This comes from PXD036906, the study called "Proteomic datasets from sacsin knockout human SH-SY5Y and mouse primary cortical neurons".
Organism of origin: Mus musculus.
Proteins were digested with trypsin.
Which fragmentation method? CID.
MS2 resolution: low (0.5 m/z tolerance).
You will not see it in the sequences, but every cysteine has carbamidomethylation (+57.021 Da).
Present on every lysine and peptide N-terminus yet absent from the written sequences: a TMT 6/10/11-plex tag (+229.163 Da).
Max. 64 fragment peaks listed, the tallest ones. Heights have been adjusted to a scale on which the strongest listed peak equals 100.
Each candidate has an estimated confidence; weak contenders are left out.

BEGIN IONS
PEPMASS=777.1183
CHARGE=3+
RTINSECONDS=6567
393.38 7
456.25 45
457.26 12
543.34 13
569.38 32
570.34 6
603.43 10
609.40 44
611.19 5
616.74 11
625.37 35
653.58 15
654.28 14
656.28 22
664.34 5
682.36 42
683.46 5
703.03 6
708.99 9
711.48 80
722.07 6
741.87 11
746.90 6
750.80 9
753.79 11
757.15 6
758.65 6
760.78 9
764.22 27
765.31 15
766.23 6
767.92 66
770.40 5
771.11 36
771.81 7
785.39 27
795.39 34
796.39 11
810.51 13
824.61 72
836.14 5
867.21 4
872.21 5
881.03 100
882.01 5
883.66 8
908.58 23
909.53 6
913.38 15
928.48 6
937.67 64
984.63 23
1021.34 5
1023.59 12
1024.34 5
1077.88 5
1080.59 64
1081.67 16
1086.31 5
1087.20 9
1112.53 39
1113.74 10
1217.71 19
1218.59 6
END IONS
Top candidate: ALELEQAQHGDLLLLPALR
Estimated probability: 0.99
Elemental formula: C102[13C]4H178N27[15N]O30
Monoisotopic mass: 2328.3368 Da
Precursor mass error: -1.6 ppm
Bond coverage: 13 of 18
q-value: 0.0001
Protein match: Beta-1,3-galactosyltransferase 6 (B3galt6, Q91Z92)
Species: Mus musculus
Fragment ions:
456.25	y4
457.26	y4 M+1
543.34	b3
569.38	y5
570.34	y5 M+1
609.40	y11++
616.74	b9-NH3++ or b9-H2O++
625.37	b9++
653.58	b10++
656.28	b4
682.36	y6
683.46	y6 M+1
708.99	y13++
711.48	b11++
767.92	b12++
771.11	precursor-H2O+++
785.39	b5
795.39	y7
796.39	y7 M+1
824.61	b13++
881.03	b14++
908.58	y8
909.53	y8 M+1
913.38	b6
928.48	b15-H2O++
937.67	b15++
984.63	b7
1023.59	y9
1080.59	y10
1081.67	y10 M+1
1112.53	b8
1217.71	y11
1218.59	y11 M+1